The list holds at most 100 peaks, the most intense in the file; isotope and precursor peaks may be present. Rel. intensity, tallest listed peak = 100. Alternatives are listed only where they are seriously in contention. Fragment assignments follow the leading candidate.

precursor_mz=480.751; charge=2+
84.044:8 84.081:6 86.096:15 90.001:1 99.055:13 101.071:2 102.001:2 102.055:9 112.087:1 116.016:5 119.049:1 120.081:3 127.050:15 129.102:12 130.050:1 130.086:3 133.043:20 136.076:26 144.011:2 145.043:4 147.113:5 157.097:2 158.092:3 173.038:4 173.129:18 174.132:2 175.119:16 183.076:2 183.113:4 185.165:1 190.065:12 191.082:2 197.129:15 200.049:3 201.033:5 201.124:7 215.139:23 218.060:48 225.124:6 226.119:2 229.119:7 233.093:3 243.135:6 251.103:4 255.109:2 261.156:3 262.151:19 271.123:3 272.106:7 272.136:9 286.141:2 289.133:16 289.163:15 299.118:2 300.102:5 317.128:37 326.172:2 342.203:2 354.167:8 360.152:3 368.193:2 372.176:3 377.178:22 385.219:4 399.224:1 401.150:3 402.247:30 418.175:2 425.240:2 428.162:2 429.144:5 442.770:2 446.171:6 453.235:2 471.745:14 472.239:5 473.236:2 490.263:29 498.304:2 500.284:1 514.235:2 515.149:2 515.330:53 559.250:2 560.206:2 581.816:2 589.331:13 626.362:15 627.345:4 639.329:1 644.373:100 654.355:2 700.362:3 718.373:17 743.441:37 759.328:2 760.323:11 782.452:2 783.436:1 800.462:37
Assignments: 175.12 y1 | 289.16 y2 | 402.25 y3 | 515.33 y4 | 644.37 y5 | 743.44 y6 | 800.46 y7 | 218.06 b2 | 317.13 b3 | 446.17 b4 | 559.25 b5 | 158.09 y1-NH3 | 272.14 y2-NH3 | 385.22 y3-NH3 | 498.30 y4-NH3 | 626.36 y5-H2O | 627.35 y5-NH3 | 782.45 y7-H2O | 783.44 y7-NH3 | 200.05 b2-H2O | 299.12 b3-H2O | 428.16 b4-H2O | 133.04 a1 | 190.07 a2 | 289.13 a3 | 418.18 a4 | 471.75 parent-H2O^2+ | 472.24 parent-NH3^2+ | 129.10 internal GV-CO | 157.10 internal GV | 201.12 internal VE-CO | 215.14 internal EL-CO | 225.12 internal EL-H2O | 229.12 internal VE | 243.14 internal EL | 286.14 internal GVE | 342.20 internal VEL | 399.22 internal GVEL | 84.04 Imm-E-H2O | 86.10 Imm-L/I | 102.06 Imm-E | 112.09 Imm-R-NH3
Peptide candidates: {"C(+57.02)GVELINR": "secure, 99%"}
Mods: carbamidomethylation on C1 | Chemical formula: C39H69N13O13S | Protein: 4a-hydroxytetrahydrobiopterin dehydratase (KIW84_061359, A0A9D4W4U8) | Position in protein: 190-197 | Measured neutral mass: 959.487 Da | Residues the ladder does not order: none

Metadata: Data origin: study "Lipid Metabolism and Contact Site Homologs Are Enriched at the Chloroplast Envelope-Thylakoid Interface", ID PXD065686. This one is from Lathyrus oleraceus. Sample conditions: material: chloroplast membrane fraction; extract: sucrose gradient membrane fraction, in-gel tryptic digest. The proteins underwent trypsin digestion. Which instrument? Orbitrap Eclipse.